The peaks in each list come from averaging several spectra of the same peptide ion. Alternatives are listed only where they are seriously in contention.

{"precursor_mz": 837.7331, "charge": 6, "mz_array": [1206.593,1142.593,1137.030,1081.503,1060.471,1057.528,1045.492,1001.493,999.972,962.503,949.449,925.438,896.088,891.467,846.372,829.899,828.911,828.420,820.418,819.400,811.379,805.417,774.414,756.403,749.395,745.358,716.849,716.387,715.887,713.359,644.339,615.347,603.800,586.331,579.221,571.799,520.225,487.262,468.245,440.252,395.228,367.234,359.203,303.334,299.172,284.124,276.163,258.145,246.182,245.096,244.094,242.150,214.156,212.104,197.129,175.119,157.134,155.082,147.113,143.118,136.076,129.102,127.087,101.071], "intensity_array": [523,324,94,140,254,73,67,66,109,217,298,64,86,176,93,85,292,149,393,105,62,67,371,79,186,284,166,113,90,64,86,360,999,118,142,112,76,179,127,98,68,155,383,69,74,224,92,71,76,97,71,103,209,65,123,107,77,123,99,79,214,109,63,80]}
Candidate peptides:
  YWARQGC(+57.02)TIVQPLDM(+15.99)EVGAGTSHPM(+15.99)TC(+57.02)LRALGPEPM(+15.99)AAAYVQPSR (0.45)
  YW(+15.99)ARQGC(+57.02)TIVQPLDMEVGAGTSHPM(+15.99)TC(+57.02)LRALGPEPM(+15.99)AAAYVQPSR (0.20)
  YW(+15.99)ARQGC(+57.02)TIVQPLDM(+15.99)EVGAGTSHPMTC(+57.02)LRALGPEPM(+15.99)AAAYVQPSR (0.20)
Peaks accounted for under the best match:
imm. Q: 101.071
GP-CO internal: 127.087
imm. Y: 136.076
GP internal: 155.082
y1: 175.119
ALG internal: 242.150
PM(+15.99) internal: 245.096
GPE internal: 284.124
y3: 359.203
y4: 487.262
y11-CH4SO²⁺: 571.799
y5: 586.331
y11²⁺: 603.800
y14-CH4SO²⁺: 713.359
y13²⁺: 716.849
y14²⁺: 745.358
y6: 749.395
y16-H2O²⁺: 828.420
y16-NH3²⁺: 828.911
y8: 891.467
y9: 962.503
y11-CH4SO: 1142.593
y11: 1206.593

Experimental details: The sample was taken from Escherichia coli. The fragmentation method was HCD.